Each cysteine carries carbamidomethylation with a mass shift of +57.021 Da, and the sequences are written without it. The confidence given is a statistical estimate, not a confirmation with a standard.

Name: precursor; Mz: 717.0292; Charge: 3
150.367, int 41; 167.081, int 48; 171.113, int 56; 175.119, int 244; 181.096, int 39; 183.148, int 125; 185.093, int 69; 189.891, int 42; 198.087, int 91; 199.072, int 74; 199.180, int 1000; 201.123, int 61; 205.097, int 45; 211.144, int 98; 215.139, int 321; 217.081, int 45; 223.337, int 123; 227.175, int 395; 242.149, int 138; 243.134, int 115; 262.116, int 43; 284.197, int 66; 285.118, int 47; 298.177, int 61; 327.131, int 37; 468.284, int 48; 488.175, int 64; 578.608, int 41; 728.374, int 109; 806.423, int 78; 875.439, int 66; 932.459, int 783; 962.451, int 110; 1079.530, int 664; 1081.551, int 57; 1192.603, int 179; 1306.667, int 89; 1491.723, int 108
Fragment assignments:
- 199.180: a2
- 932.459: y7
- 1079.530: y8
- 227.175: b2
- 175.119: y1
- 1192.603: y9
- 728.374: y5
- 1491.723: y13
- 1306.667: y10
- 199.072: internal SE-H2O
- 284.197: b3
- 875.439: y6
- 171.113: internal IG
- 217.081: internal SE
- 205.097: internal FG
Sequence: IIGSASEGGANLFGFDYFKR, probability 99%
Modified residues: none | Molecular formula: C99H145N25O29 | Error: +0.8 ppm | Intensity explained: 67% | Backbone bonds with an ion: 10 of 19 | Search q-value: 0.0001 | Species: Nitrososphaera viennensis | Observed mass: 2148.066 Da

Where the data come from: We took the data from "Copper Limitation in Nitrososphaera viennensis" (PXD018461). Material from Nitrososphaera viennensis EN76 was analysed. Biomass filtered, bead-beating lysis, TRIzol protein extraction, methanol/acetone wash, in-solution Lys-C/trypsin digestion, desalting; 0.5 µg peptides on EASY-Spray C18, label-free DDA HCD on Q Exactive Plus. Sample conditions: strain: EN76; material: cells; treatment: copper limitation (TETA chelator); time: 13 days; extract: TRIzol protein extract. Proteins were subjected to digestion with trypsin. Mass spectrometer: Q Exactive Plus. Fragments with a clear isotope pattern were recalculated as singly charged ions.